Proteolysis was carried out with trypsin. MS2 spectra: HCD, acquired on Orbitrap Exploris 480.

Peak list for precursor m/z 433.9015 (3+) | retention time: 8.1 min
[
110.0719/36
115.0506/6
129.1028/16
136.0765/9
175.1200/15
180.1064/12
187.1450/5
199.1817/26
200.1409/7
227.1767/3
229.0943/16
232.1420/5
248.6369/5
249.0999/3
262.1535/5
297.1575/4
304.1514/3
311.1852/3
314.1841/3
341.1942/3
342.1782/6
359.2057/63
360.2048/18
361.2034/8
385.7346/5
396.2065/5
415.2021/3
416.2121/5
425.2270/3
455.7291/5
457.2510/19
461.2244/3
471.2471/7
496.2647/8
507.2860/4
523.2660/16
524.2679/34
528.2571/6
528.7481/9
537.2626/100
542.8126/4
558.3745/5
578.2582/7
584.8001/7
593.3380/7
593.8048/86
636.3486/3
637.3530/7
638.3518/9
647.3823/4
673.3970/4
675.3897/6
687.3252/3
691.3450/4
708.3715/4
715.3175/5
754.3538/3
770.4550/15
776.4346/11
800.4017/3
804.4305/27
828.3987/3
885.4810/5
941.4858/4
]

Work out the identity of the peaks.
[(175.1200, "y1 +R"), (262.1535, "y2 +S"), (359.2057, "y3 +P"), (180.1064, "y3^2"), (496.2647, "y4 +H"), (248.6369, "y4^2"), (754.3538, "y6 +EE"), (455.7291, "y7^2 +R"), (537.2626, "y8^2 +Y"), (593.8048, "y9^2 +L"), (396.2065, "y9^3"), (227.1767, "b2 +LL"), (675.3897, "b5 +YRE"), (804.4305, "b6 +E"), (941.4858, "b7 +H"), (471.2471, "b7^2"), (341.1942, "y3-18"), (342.1782, "y3-17"), (304.1514, "y5-18^2"), (528.2571, "y8-18^2"), (528.7481, "y8-17^2"), (584.8001, "y9-18^2"), (199.1817, "a2"), (776.4346, "a6"), (578.2582, "int(YREE)"), (110.0719, "immonium H"), (136.0765, "immonium Y")]

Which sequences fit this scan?
LLYREEHPSR - confident